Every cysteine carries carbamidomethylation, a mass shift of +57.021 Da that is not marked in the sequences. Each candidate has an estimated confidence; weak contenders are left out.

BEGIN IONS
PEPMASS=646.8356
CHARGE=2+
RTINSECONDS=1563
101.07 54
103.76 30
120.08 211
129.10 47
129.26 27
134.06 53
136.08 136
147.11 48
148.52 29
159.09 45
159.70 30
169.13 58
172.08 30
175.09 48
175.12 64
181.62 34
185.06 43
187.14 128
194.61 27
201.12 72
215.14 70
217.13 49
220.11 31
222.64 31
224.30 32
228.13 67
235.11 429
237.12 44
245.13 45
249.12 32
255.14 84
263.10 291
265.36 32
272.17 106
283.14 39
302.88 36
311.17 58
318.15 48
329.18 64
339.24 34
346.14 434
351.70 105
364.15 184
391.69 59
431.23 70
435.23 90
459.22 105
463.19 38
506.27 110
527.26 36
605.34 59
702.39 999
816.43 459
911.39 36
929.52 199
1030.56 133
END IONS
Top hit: DFTLNPVAYPR [very strong, 99%]
Formula: C60H89N15O17 | Mass error: +0.4 ppm | Share of listed intensity explained: 79% | Cleavages seen: 9 of 10 | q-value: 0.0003 | Measured neutral mass: 1291.657 Da | Order taken from the database: D1-F2
Peak identities: {"120.08": "imm. F", "136.08": "imm. Y", "175.12": "y1+", "187.14": "int. TL-CO", "215.14": "int. TL", "228.13": "int. LN", "235.11": "a2+", "249.12": "int. FT", "255.14": "y2-NH3+", "263.10": "b2+", "272.17": "y2+", "311.17": "int. NPV", "329.18": "int. TLN", "346.14": "b3-H2O+", "351.70": "y6++", "364.15": "b3+", "431.23": "int. PVAY", "435.23": "y3+", "459.22": "b4-H2O+", "506.27": "y4+", "605.34": "y5+", "702.39": "y6+", "816.43": "y7+", "929.52": "y8+", "1030.56": "y9+"}

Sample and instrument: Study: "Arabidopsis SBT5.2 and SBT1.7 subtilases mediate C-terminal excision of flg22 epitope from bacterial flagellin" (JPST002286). Digestion was done with trypsin. The instrument was Q Exactive, and the fragmentation method was HCD.